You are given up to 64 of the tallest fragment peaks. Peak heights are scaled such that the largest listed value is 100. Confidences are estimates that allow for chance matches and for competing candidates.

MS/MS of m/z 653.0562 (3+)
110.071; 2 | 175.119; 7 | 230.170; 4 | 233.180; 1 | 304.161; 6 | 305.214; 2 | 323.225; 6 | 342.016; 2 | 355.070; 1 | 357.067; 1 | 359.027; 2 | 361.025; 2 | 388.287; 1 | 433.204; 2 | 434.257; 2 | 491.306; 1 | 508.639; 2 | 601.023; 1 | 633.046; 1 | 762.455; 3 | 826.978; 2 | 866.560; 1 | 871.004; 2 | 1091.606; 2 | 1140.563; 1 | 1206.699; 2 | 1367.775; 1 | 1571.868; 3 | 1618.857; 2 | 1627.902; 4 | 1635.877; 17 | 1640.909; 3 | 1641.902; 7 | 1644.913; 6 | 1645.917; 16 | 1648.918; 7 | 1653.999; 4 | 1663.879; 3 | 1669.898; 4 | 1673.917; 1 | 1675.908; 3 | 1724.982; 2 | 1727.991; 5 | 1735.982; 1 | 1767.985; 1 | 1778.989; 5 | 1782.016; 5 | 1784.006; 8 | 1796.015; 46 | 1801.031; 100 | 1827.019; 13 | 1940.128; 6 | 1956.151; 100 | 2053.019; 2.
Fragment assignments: 175.119 -> y1 +R; 304.161 -> y2 +E; 433.204 -> y3 +E; 1091.606 -> y6 +PK(tmtpro)E; 762.455 -> y7++ +K(tmtpro); 508.639 -> y7+++; 434.257 -> b1 +(tmtpro)-E; 866.560 -> b2 +K(tmtpro); 1653.999 -> b6; 305.214 -> tag ion
Top hit: (tmtpro)-EK(tmtpro)PK(tmtpro)EEER
How sure: 90%
Modifications: a TMTpro tag on the N-terminus, a TMTpro tag on K2 and a TMTpro tag on K4
Elemental formula: C67[13C]21H148N16[15N]6O26
Error: +0.3 ppm
Intensity explained: 7%
Backbone bonds with an ion: 5 of 7
Protein: Arsenite-resistance protein 2 (Srrt, A0A8I6AM26)
Stretches of unproven order: P3-E5

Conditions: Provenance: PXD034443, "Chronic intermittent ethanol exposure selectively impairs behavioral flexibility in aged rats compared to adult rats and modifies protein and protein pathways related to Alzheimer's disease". The origin of the sample is Rattus norvegicus. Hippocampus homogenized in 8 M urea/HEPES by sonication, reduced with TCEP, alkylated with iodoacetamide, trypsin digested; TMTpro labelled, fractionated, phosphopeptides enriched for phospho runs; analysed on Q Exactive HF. The sample: material: hippocampus; time: young adult (8 weeks old at start); tmt mix: ethanol gavage and water gavage rats; fraction: 1. The proteins underwent trypsin digestion. Analysis was carried out on Q Exactive HF.